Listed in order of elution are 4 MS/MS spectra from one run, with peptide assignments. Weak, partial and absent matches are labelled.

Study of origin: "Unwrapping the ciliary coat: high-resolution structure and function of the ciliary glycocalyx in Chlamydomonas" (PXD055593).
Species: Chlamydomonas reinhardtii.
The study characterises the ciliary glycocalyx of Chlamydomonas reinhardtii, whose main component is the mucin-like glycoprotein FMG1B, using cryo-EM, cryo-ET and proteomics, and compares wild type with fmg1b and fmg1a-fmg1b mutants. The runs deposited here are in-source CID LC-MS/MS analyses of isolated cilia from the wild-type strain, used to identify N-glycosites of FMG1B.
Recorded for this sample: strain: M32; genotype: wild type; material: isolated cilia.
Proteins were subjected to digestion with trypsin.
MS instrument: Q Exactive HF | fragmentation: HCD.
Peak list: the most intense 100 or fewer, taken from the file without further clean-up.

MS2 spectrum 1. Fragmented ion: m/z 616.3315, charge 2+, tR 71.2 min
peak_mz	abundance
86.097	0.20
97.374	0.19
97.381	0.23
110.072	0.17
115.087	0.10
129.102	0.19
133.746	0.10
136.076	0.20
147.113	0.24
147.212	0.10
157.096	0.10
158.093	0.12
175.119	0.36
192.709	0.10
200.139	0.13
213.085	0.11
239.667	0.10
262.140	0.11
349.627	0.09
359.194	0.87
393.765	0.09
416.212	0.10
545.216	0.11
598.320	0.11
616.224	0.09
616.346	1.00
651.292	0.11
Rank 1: KRTLDMAGPDK 75%
Annotation:
86.097,imm L/I
129.102,y1-18
147.113,y1
262.140,y2
359.194,y3
416.212,y4

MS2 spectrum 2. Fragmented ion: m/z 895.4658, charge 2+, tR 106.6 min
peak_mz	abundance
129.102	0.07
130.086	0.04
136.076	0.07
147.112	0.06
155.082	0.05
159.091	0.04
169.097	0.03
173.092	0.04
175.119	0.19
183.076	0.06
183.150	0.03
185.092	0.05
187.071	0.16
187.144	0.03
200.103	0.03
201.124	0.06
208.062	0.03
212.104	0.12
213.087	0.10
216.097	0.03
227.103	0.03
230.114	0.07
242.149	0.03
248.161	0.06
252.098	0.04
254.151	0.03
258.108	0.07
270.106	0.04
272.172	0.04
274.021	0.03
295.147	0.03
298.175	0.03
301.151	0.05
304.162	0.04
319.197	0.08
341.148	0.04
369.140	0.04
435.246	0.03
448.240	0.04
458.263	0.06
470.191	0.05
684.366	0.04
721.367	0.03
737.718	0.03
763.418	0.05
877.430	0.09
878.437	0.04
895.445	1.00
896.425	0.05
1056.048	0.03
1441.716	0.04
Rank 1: no confident match

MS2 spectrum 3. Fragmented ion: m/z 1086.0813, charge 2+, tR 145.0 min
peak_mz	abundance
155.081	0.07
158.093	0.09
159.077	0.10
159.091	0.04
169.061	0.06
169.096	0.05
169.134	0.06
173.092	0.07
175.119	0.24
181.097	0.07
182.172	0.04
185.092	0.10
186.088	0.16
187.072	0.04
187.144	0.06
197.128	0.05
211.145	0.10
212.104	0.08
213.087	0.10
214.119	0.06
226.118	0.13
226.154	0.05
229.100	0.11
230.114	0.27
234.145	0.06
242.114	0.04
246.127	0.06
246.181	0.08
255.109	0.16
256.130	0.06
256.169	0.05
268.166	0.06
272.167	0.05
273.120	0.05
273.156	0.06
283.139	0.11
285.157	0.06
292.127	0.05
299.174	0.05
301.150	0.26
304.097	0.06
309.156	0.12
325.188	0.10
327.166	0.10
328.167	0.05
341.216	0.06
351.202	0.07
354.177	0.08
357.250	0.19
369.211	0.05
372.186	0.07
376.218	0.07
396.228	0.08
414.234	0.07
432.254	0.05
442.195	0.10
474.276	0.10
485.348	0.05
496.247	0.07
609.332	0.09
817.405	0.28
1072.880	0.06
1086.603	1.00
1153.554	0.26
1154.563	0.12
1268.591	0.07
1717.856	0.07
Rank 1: no confident match

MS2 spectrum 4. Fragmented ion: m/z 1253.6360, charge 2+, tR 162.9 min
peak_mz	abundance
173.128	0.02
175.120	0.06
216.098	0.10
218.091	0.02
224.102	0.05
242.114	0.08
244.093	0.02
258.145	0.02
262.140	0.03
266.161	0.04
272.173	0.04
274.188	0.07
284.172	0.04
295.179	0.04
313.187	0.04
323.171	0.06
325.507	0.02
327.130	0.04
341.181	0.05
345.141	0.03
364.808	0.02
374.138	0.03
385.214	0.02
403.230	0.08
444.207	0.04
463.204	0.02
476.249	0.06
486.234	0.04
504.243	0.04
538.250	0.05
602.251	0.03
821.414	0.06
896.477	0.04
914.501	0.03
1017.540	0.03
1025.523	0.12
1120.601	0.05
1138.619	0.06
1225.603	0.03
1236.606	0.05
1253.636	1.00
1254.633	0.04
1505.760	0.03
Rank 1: unassigned